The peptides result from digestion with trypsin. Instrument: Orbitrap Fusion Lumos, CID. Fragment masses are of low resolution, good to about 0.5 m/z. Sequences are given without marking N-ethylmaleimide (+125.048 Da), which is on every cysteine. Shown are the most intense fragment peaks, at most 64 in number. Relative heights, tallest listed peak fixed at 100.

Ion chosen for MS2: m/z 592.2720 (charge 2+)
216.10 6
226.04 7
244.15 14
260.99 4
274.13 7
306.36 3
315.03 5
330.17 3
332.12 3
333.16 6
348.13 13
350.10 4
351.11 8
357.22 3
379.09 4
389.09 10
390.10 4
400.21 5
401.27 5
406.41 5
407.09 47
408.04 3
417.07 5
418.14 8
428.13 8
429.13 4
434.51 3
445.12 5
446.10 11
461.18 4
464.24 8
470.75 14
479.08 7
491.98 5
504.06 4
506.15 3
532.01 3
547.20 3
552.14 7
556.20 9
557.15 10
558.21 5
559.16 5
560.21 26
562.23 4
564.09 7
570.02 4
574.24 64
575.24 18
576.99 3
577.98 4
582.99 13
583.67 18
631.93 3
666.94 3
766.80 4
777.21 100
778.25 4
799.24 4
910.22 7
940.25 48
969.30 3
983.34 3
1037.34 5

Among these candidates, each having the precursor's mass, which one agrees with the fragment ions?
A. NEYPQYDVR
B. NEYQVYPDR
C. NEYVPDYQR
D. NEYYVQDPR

A. Per candidate, the matched b and y ions number 11 for A, 6 for B, 7 for C and 7 for D.

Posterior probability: 99%
Annotated peaks: 274.13 (y2), 552.14 (y4), 777.21 (y6), 940.25 (y7), 470.75 (y7(2+)), 244.15 (b2), 407.09 (b3), 504.06 (b4), 910.22 (b7), 226.04 (b2-H2O), 216.10 (a2), 379.09 (a3), 389.09 (y3 or b3-H2O), 582.99 (parent-H2O(2+)), 408.04 (b3 isotope)